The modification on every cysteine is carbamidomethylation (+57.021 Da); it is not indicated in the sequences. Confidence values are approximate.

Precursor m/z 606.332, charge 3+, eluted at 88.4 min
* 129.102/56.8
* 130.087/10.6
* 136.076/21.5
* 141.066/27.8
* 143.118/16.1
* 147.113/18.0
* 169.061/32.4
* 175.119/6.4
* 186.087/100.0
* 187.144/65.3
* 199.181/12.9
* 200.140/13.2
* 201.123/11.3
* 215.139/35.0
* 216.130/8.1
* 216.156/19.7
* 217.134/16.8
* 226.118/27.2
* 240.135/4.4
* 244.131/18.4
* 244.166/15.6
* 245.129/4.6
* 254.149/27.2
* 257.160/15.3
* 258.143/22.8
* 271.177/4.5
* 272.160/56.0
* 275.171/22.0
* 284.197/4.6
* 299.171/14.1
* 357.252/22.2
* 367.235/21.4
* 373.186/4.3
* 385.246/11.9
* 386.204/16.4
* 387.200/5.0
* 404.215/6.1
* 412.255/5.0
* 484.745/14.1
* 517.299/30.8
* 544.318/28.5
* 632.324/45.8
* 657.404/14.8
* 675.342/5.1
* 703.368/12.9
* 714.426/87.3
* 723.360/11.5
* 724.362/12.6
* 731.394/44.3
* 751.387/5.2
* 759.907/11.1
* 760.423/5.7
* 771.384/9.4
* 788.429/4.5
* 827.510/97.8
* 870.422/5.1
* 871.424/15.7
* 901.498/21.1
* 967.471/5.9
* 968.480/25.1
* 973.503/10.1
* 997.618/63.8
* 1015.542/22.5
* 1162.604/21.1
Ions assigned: 129.102 -> y1-H2O, 130.087 -> y1-NH3, 147.113 -> y1, 169.061 -> b2-NH3, 186.087 -> b2, 257.160 -> y2-H2O, 258.143 -> y2-NH3, 271.177 -> a3, 275.171 -> y2, 299.171 -> b3, 386.204 -> y3-H2O, 404.215 -> y3, 412.255 -> b4, 517.299 -> y4, 632.324 -> y5, 703.368 -> y12++, 731.394 -> y6, 759.907 -> y13++, 901.498 -> y8, 973.503 -> b9, 1015.542 -> y9, 1162.604 -> y10
Assignment: ANIIDKFNGLVDLEQK
Chance of being right: 99%
Calculated monoisotopic mass: 1815.9731 Da; Intensity explained: 38%; Backbone bonds with an ion: 13 of 15; Source protein: CCA-adding enzyme (cca, Q8DUL8); Neutral mass: 1815.974 Da; Order taken from the database: A1-N2, D5-K6
Further peaks fit a co-eluting peptide: TLGIIGLGAIGAR, charge 2, m/z 606.38; its peaks: 175.119 -> y1, 215.139 -> b2, 272.160 -> b3, 385.246 -> b4, 544.318 -> y6, 657.404 -> y7, 714.426 -> y8, 827.510 -> y9, 997.618 -> y11

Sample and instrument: The sample was taken from Streptococcus mutans serotype C. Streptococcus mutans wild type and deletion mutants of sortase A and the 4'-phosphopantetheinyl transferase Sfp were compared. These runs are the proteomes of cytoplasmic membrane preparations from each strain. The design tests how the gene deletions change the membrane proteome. Experimental condition: material: cytoplasmic membrane; medium: Terleckyj defined medium; genotype: srtA deletion. Proteins were digested with trypsin. Recorded on Q Exactive HF.